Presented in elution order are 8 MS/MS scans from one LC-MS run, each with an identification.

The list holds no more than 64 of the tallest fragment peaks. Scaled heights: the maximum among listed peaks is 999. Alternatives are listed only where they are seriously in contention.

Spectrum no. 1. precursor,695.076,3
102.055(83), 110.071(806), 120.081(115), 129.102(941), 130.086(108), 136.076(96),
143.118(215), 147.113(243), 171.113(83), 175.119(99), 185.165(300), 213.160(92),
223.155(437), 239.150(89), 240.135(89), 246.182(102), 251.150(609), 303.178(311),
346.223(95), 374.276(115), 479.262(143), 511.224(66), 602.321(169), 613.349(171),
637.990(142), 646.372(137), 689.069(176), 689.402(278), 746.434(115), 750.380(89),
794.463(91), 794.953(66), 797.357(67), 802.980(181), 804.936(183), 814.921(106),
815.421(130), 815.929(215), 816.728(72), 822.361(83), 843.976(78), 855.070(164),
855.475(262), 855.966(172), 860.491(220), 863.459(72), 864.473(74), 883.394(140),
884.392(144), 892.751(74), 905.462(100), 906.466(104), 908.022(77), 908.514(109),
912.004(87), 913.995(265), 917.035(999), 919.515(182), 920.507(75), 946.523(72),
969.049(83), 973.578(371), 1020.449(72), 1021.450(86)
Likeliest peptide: HLLDIHELLRVTGPDKVK
Assignment confidence: 90%
Formula: C94H159N27O26 | Share of listed intensity explained: 59% | Neutral mass: 2082.206 Da
Fragment matches: 102.055 -> imm. E | 110.071 -> imm. H | 129.102 -> y1-H2O | 130.086 -> y1-NH3 | 147.113 -> y1 | 223.155 -> a2 | 240.135 -> b4++ | 246.182 -> y2 | 251.150 -> b2 | 346.223 -> b3-H2O | 374.276 -> y3 | 479.262 -> b4 | 689.069 -> precursor-H2O+++ | 689.402 -> precursor-NH3+++ | 746.434 -> y13++ | 794.463 -> y14-NH3++ | 802.980 -> y14++ | 855.475 -> b15++ | 860.491 -> y15++ | 908.022 -> y16-H2O++ | 908.514 -> y16-NH3++ | 917.035 -> y16++ | 919.515 -> b16++ | 969.049 -> b17++ | 973.578 -> y17++

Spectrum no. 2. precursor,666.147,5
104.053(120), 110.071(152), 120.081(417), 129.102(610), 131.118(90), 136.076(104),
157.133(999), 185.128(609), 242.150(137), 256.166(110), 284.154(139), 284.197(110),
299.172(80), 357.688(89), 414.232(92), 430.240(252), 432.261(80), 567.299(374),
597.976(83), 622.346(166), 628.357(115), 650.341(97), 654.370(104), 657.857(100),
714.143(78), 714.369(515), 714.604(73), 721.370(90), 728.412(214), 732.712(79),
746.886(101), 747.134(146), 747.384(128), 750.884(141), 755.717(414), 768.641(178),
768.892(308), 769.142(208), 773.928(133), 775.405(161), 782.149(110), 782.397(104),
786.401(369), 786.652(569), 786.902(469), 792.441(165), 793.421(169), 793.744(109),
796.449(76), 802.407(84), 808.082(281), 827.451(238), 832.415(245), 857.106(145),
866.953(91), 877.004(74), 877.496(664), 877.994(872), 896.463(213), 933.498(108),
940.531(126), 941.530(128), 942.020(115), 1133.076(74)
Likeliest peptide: ALASMGVKFPEGSFIKYNSGNSTLLFHGTPR
Assignment confidence: 90%
Formula: C151H232N40O43S | Share of listed intensity explained: 42% | Neutral mass: 3325.699 Da
Fragment matches: 104.053 -> imm. M | 110.071 -> imm. H | 120.081 -> imm. F | 136.076 -> imm. Y | 157.133 -> a2 | 185.128 -> b2 | 256.166 -> b3 | 284.154 -> y5++ | 357.688 -> y6++ | 414.232 -> y7++ | 430.240 -> y4 | 432.261 -> GVKF internal | 567.299 -> y5 | 597.976 -> y16+++ | 650.341 -> y12++ | 714.369 -> y6 | 732.712 -> y20+++ | 750.884 -> y14++ | 808.082 -> y22+++ | 827.451 -> y7 | 832.415 -> y15++ | 857.106 -> y23+++ | 896.463 -> y16++ | 940.531 -> y8 | 941.530 -> y8 iso1

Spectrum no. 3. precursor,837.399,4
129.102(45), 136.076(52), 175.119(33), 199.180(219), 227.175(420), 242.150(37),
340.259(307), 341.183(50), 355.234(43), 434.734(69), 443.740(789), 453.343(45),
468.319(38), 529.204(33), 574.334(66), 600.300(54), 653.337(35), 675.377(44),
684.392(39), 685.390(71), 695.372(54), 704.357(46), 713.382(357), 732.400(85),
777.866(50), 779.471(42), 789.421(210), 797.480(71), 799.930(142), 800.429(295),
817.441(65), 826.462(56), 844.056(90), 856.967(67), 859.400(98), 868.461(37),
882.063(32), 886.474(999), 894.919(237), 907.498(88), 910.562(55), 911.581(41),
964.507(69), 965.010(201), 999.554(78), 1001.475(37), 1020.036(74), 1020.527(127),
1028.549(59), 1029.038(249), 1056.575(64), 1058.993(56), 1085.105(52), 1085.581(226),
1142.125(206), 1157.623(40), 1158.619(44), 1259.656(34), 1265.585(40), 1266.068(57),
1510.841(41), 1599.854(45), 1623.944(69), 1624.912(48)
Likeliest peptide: LGYELQLPANMDNVAYYGRGPEENYADRK
Assignment confidence: 90%
Formula: C147H220N40O48S | Share of listed intensity explained: 15% | Neutral mass: 3345.567 Da
Fragment matches: 129.102 -> y1-H2O | 136.076 -> imm. Y | 704.357 -> b6 | 777.866 -> y13++ | 800.429 -> b7-NH3 | 817.441 -> b7 | 844.056 -> y22+++ | 859.400 -> y14++ | 894.919 -> y15++ | 1001.475 -> y17++ | 1058.993 -> y18++ | 1265.585 -> y22++
Another precursor seems to contribute: ILLLQDTLPDKTTGLPGGTGSAIAR (3+), giving 175.119 -> y1 | 227.175 -> b2 | 340.259 -> b3 | 453.343 -> b4 | 574.334 -> y6 | 675.377 -> y7 | 732.400 -> y8 | 789.421 -> y9 | 797.480 -> b7 | 886.474 -> y10 | 910.562 -> b8 | 999.554 -> y11 | 1056.575 -> y12 | 1157.623 -> y13

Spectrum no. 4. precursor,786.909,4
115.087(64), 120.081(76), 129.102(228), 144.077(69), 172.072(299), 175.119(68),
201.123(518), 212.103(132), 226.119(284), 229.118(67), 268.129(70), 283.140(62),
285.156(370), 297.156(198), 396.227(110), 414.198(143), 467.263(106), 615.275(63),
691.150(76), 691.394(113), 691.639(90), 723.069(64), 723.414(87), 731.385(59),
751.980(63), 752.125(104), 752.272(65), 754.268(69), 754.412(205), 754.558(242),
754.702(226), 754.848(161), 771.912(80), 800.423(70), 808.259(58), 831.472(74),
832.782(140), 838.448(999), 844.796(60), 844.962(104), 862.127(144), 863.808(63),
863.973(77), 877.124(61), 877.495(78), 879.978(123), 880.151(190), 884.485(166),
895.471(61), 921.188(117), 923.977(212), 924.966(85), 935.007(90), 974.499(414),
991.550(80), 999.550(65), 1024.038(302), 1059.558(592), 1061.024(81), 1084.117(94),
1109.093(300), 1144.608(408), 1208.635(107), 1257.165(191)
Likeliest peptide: NGLEFAPQAVAVTGTGSRLDKTAEAEGWLR
Assignment confidence: 99%
Formula: C137H218N40O45 | Share of listed intensity explained: 61% | Neutral mass: 3143.607 Da
Fragment matches: 120.081 -> imm. F | 144.077 -> a2 | 172.072 -> b2 | 175.119 -> y1 | 201.123 -> VT internal | 226.119 -> PQ internal | 229.118 -> LD internal | 268.129 -> b3-NH3 | 285.156 -> b3 | 297.156 -> APQ internal | 396.227 -> PQAV internal | 414.198 -> b4 | 467.263 -> PQAVA internal | 615.275 -> b6-NH3 | 731.385 -> y6 | 838.448 -> y24+++ | 862.127 -> y25+++ | 895.471 -> y16++ | 923.977 -> y17++ | 974.499 -> y18++ | 1024.038 -> y19++ | 1059.558 -> y20++ | 1109.093 -> y21++ | 1144.608 -> y22++ | 1208.635 -> y23++ | 1257.165 -> y24++

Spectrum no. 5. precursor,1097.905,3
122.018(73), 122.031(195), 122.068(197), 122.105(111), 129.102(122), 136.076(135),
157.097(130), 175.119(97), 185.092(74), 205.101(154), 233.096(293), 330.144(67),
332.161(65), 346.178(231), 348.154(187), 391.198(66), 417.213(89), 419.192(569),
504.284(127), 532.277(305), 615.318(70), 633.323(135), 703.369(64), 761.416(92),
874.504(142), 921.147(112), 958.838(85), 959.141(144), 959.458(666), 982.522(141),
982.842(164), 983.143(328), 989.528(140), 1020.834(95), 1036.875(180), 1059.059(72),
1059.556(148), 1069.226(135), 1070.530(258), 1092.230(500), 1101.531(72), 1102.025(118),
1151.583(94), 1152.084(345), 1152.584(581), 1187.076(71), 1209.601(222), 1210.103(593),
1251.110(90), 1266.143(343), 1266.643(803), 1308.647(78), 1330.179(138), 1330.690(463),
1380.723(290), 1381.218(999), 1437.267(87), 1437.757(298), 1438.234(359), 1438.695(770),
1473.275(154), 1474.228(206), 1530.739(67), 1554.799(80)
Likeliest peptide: SPYAITKLDGEYYLNMFRAEGKINTAAVR
Assignment confidence: 90%
Formula: C148H231N39O44S | Share of listed intensity explained: 53% | Neutral mass: 3290.693 Da
Fragment matches: 136.076 -> imm. Y | 157.097 -> a2 | 175.119 -> y1 | 185.092 -> b2 | 330.144 -> b3-H2O | 332.161 -> PYA internal | 348.154 -> b3 | 391.198 -> a4 | 419.192 -> b4 | 504.284 -> a5 | 532.277 -> b5 | 615.318 -> b6-H2O | 633.323 -> b6 | 761.416 -> b7 | 874.504 -> b8 | 989.528 -> b9 | 1059.059 -> y18++ | 1059.556 -> y18++ iso1 | 1092.230 -> precursor-NH3+++ | 1152.084 -> y20++ | 1152.584 -> y20++ iso1 | 1209.601 -> y21++ | 1210.103 -> y21++ iso1 | 1266.143 -> y22++ | 1266.643 -> y22++ iso1 | 1330.179 -> y23++ | 1380.723 -> y24++ | 1437.267 -> y25++ | 1438.695 -> b25++ | 1474.228 -> b26++

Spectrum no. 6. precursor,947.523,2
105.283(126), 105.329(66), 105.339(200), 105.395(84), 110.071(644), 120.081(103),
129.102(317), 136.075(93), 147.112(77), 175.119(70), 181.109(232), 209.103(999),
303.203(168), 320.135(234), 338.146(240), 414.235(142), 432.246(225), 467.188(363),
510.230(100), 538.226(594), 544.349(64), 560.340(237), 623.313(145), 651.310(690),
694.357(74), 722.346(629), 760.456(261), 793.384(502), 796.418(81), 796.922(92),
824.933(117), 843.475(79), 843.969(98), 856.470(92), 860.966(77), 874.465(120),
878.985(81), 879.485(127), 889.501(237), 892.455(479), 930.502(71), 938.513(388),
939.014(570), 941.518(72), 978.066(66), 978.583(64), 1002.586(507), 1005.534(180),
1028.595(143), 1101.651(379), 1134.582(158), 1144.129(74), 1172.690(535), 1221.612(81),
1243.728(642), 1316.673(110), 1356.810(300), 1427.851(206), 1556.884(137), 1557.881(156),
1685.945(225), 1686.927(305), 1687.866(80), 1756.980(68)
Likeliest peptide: HAEEALAAVLESIKEGVK
Assignment confidence: 99%
Formula: C83H140N22O28 | Share of listed intensity explained: 87% | Neutral mass: 1893.031 Da
Fragment matches: 110.071 -> imm. H | 129.102 -> y1-H2O | 147.112 -> y1 | 181.109 -> a2 | 209.103 -> b2 | 303.203 -> y3 | 320.135 -> b3-H2O | 338.146 -> b3 | 414.235 -> y4-H2O | 432.246 -> y4 | 467.188 -> b4 | 510.230 -> a5 | 538.226 -> b5 | 560.340 -> y5 | 623.313 -> a6 | 651.310 -> b6 | 694.357 -> a7 | 722.346 -> b7 | 760.456 -> y7 | 793.384 -> b8 | 796.418 -> b15++ | 796.922 -> b15++ iso1 | 824.933 -> b16++ | 843.475 -> y16++ | 843.969 -> y16++ iso1 | 874.465 -> b17++ | 878.985 -> y17++ | 879.485 -> y17++ iso1 | 889.501 -> y8 | 892.455 -> b9 | 938.513 -> precursor-H2O++ | 939.014 -> precursor-H2O++ iso1 | 1002.586 -> y9 | 1005.534 -> b10 | 1101.651 -> y10 | 1134.582 -> b11 | 1172.690 -> y11 | 1221.612 -> b12 | 1243.728 -> y12 | 1356.810 -> y13 | 1427.851 -> y14 | 1556.884 -> y15 | 1557.881 -> y15 iso1 | 1685.945 -> y16 | 1756.980 -> y17

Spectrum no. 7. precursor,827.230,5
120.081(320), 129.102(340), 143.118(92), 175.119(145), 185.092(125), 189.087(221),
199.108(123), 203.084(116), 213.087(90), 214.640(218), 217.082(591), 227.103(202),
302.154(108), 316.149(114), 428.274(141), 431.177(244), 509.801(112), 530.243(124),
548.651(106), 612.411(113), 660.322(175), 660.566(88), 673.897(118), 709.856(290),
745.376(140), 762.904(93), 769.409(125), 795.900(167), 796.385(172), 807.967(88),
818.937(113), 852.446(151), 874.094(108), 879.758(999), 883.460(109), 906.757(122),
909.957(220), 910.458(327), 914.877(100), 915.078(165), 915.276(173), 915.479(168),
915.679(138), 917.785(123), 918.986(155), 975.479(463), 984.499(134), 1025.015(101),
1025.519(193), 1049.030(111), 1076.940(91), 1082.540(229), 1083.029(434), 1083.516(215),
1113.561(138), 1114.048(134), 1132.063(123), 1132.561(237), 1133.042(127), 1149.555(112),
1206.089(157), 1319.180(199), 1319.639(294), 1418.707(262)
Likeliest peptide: MAVLNPLKVTITTLPENAEEMAEVLNNPEKPEEGVRR
Assignment confidence: 90%
Formula: C178H299N49O59S2 | Share of listed intensity explained: 29% | Neutral mass: 4131.114 Da
Fragment matches: 175.119 -> y1 | 203.084 -> b2 | 302.154 -> b3 | 769.409 -> y13++ | 818.937 -> y14++ | 879.758 -> y23+++ | 883.460 -> y15++ | 910.458 -> y16-NH3++ | 918.986 -> y16++ | 975.479 -> y17-H2O++ | 984.499 -> y17++ | 1049.030 -> y18++ | 1082.540 -> y9-NH3 | 1113.561 -> y19++ | 1206.089 -> y21++
Another precursor seems to contribute: SEVDVMDLTAPFEENWELARK (3+), giving 217.082 -> b2 | 316.149 -> b3 | 431.177 -> b4 | 530.243 -> b5 | 1418.707 -> y11

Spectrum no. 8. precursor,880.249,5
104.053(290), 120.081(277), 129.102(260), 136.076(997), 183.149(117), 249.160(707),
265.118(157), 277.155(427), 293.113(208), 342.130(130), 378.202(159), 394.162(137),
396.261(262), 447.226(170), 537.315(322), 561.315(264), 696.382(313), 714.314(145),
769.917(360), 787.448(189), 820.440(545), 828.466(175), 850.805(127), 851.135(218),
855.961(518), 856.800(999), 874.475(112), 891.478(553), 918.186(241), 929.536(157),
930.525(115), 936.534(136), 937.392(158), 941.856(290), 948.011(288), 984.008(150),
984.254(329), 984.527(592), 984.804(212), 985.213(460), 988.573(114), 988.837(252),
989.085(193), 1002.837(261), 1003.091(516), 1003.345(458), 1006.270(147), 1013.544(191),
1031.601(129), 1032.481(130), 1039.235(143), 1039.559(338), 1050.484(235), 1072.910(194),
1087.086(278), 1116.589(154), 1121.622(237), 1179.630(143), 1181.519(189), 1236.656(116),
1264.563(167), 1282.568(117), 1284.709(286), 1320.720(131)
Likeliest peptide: LYTSPEDMLMTYEALAPLGKFMLAATFGNVHGVYKPGHVK
Assignment confidence: 99%
Formula: C203H310N48O55S3 | Share of listed intensity explained: 67% | Neutral mass: 4396.209 Da
Fragment matches: 104.053 -> imm. M | 120.081 -> imm. F | 129.102 -> y1-H2O | 136.076 -> imm. Y | 249.160 -> a2 | 265.118 -> YT internal | 277.155 -> b2 | 293.113 -> YE internal | 342.130 -> PED internal | 378.202 -> b3 | 394.162 -> TYE internal | 396.261 -> PLGK internal | 447.226 -> b4-H2O | 537.315 -> y5 | 561.315 -> y10++ | 696.382 -> y13++ | 769.917 -> y14++ | 820.440 -> y15++ | 828.466 -> y7 | 855.961 -> y16++ | 856.800 -> y24+++ | 891.478 -> y17++ | 918.186 -> y26+++ | 937.392 -> b8 | 941.856 -> y27+++ | 948.011 -> y18++ | 1013.544 -> y19++ | 1032.481 -> b9-H2O | 1039.235 -> y29+++ | 1050.484 -> b9 | 1072.910 -> y30+++ | 1087.086 -> y20++ | 1116.589 -> y31+++ | 1121.622 -> y10 | 1179.630 -> y22++ | 1181.519 -> b10 | 1264.563 -> b11-H2O | 1282.568 -> b11 | 1284.709 -> y24++

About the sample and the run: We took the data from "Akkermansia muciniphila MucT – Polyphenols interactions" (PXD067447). Organism: Akkermansia muciniphila ATCC BAA-835. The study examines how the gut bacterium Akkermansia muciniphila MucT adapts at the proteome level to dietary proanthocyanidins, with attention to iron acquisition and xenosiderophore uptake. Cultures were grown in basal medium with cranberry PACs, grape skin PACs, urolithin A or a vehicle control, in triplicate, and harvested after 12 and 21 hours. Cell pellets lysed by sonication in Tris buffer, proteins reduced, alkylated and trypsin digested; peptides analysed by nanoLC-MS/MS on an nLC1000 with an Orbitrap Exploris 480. Sample details: strain: MucT (ATCC BAA-835); material: cells; medium: basal medium; treatment: vehicle control; time: 21 h. Protein cleavage by trypsin. Tandem mass spectra were obtained on Orbitrap Exploris 480 by means of HCD fragmentation.